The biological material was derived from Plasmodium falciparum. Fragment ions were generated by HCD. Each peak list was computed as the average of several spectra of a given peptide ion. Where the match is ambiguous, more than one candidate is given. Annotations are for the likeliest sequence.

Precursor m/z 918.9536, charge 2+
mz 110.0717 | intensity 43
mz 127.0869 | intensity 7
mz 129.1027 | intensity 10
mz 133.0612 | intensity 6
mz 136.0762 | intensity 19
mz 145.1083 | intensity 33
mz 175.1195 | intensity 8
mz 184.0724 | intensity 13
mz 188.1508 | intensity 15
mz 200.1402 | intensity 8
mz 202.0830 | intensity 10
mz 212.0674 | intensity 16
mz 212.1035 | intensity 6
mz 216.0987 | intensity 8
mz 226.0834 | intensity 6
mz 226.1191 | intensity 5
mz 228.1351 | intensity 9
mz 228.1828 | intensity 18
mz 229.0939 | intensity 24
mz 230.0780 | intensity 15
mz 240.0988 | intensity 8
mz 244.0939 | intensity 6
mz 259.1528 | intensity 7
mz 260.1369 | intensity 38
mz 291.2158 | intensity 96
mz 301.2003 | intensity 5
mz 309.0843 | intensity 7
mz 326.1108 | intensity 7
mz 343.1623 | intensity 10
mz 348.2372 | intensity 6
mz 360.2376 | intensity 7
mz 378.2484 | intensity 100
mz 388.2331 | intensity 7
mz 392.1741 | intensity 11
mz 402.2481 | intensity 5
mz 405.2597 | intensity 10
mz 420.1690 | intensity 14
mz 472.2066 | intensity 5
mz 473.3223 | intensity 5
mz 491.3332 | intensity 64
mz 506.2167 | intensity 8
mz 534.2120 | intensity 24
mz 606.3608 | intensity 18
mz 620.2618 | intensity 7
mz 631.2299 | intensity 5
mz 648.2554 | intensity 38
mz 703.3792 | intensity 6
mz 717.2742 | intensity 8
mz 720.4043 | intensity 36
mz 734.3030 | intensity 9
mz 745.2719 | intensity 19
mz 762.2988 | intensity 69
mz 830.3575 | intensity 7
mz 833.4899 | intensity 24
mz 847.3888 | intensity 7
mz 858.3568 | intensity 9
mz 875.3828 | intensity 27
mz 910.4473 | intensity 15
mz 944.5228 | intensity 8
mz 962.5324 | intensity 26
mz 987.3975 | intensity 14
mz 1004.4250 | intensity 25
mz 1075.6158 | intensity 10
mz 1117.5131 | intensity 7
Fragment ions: {"y2": 378.2484, "y1": 291.2158, "b5": 762.2988, "y3": 491.3332, "b1": 260.1369, "b4": 648.2554, "y5": 720.4043, "tag ion": 145.1083, "b6": 875.3828, "y7": 962.5324, "b7": 1004.4250, "NN internal": 229.0939, "b3": 534.2120, "y6": 833.4899, "b5-NH3": 745.2719, "y4": 606.3608, "parent-NH3^2": 910.4473, "ND internal": 230.0780, "b7-NH3": 987.3975, "b2": 420.1690, "a2": 392.1741, "y8": 1075.6158, "ND-CO internal": 202.0830, "IND internal": 343.1623, "a5": 734.3030, "NI internal": 228.1351, "b6-NH3": 858.3568, "NI-CO internal": 200.1402, "y7-H2O": 944.5228, "a3": 506.2167, "a6": 847.3888, "y2-H2O": 360.2376, "b8": 1117.5131, "a4": 620.2618, "y5-NH3": 703.3792, "b4-NH3": 631.2299, "EIND internal": 472.2066, "y3-H2O": 473.3223}
Likeliest peptide: [+144.1021]-DC[+57.0215]NNNIEINDISK[+144.1021], probability 0.99
Theoretical neutral mass: 1835.8927 Da; Residues the ladder does not order: none